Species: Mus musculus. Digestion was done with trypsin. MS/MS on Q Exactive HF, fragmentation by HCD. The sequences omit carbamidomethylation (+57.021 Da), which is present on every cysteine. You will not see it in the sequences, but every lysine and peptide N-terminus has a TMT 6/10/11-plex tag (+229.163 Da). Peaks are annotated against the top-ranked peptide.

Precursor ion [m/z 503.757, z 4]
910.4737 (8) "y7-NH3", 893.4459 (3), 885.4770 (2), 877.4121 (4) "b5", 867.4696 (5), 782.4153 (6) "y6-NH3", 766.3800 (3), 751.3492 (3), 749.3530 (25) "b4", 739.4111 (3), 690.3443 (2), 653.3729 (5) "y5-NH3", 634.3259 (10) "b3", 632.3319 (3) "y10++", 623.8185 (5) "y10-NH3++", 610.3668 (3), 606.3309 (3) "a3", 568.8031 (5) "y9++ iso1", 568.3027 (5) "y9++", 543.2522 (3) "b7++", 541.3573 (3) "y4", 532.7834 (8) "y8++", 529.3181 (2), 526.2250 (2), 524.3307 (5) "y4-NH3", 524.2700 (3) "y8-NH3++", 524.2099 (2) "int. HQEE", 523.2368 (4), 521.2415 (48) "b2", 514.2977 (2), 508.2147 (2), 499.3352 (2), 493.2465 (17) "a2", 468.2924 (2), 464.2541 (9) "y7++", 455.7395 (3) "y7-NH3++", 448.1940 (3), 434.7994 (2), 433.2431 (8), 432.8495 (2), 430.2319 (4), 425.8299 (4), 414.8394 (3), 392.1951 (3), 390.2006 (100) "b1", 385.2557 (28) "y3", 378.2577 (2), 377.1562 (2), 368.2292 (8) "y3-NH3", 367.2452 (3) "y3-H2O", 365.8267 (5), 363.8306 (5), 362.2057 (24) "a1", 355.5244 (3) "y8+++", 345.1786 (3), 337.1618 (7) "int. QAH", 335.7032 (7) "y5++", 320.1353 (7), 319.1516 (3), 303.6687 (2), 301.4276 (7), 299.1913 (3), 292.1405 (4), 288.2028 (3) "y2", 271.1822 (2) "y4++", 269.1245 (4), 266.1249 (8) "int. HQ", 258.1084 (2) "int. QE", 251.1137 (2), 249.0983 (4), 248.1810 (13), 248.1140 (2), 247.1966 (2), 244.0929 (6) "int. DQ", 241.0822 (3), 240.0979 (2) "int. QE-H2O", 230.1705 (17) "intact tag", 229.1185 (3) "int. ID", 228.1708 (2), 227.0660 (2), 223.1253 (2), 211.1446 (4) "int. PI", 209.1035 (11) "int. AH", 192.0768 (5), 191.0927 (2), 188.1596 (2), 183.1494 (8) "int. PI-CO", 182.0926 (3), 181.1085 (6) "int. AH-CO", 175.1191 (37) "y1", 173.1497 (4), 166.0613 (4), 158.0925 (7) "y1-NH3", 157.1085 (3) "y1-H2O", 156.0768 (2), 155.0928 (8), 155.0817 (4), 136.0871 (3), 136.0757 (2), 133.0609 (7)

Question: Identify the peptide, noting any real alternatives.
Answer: CMIDQAHQEERPIR
Conf.: secure, 99%
Not ruled out: none

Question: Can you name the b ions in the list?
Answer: b1, b2, b3, b4, b5 and b7.

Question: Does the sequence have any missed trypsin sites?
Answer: No missed cleavages.

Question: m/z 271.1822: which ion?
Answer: m/z 271.1822 is assigned as y4++, that is, the last 4 residues (RPIR), charge 2+.